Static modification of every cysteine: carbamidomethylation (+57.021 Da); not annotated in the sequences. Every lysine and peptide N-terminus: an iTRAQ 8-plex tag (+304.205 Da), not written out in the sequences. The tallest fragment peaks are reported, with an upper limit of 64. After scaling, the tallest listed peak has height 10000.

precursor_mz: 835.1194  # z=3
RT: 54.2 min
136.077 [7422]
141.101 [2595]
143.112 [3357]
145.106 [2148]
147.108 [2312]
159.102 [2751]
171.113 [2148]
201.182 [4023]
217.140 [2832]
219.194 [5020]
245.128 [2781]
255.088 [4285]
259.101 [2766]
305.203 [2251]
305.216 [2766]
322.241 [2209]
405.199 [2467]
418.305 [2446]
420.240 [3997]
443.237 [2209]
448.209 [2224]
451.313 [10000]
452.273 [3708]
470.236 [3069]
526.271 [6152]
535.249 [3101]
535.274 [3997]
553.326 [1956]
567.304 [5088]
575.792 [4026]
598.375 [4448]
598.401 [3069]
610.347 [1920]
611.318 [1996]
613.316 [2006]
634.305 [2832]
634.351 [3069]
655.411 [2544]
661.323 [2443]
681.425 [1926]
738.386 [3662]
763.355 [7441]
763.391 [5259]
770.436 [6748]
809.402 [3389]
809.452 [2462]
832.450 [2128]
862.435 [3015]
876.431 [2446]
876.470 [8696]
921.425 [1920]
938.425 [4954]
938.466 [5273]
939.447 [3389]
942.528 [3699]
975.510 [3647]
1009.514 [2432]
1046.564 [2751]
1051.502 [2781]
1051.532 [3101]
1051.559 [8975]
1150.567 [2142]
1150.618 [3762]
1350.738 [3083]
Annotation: y1+ 451.313 | y2+ 598.375 | y3+ 655.411 | b1+ 452.273 | b2+ 567.304 | b4+ 738.386 | b5+ 809.402 | b6+ 938.466 | b7+ 1051.532 | b8+ 1150.618 | b6-NH3+ 921.425
Assignment: FDGNAELVAELVTANGFK, 99%
PTMs: only the fixed ones
Formula: C99[13C]14H179N27[15N]2O34
Calculated mass: 2502.3580 Da
Precursor mass error: -8.6 ppm
Explained intensity: 20%
Bond coverage: 10 of 17
Neutral mass: 2502.336 Da
Order taken from the database: G3-N4, A9-N15

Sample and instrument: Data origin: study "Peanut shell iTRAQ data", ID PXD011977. Sample from Arachis hypogaea. Proteins were proteolysed with trypsin. The mass spectrometer was TripleTOF 5600.